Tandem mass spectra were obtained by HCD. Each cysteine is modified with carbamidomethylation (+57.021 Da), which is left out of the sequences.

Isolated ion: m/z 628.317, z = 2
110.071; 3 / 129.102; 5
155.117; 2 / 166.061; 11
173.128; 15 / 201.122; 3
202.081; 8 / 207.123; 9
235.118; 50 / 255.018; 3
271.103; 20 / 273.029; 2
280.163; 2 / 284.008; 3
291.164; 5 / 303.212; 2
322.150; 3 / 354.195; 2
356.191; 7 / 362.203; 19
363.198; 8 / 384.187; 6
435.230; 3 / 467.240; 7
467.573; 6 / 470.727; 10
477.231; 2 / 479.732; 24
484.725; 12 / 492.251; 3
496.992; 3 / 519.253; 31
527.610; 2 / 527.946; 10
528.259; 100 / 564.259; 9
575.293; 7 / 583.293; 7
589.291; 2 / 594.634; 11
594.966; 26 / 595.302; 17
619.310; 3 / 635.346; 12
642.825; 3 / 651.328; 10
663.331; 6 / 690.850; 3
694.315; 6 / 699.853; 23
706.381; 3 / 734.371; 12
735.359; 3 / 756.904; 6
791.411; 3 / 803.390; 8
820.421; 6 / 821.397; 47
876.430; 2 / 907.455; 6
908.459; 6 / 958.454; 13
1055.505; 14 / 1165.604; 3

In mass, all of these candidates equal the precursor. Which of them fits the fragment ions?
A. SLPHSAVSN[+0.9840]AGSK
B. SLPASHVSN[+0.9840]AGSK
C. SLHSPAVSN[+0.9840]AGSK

A, that is, SLPHSAVSN[+0.9840]AGSK. Match counts for b and y ions: 13 for A, 10 for B and 9 for C.

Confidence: almost certain
Peak identities: 291.164 [y3], 362.203 [y4], 477.231 [y5], 564.259 [y6], 663.331 [y7], 734.371 [y8], 821.397 [y9], 958.454 [y10], 479.732 [y10(2+)], 1055.505 [y11], 528.259 [y11(2+)], 201.122 [b2], 435.230 [b4], 129.102 [y1-18], 803.390 [y9-18], 470.727 [y10-18(2+)], 519.253 [y11-18(2+)], 280.163 [b3-18], 575.293 [b6-18], 876.430 [b9-18], 173.128 [a2], 619.310 [precursor-18(2+)], 207.123 [PH-28 internal], 235.118 [PH internal], 322.150 [PHS internal], 110.071 [immonium H]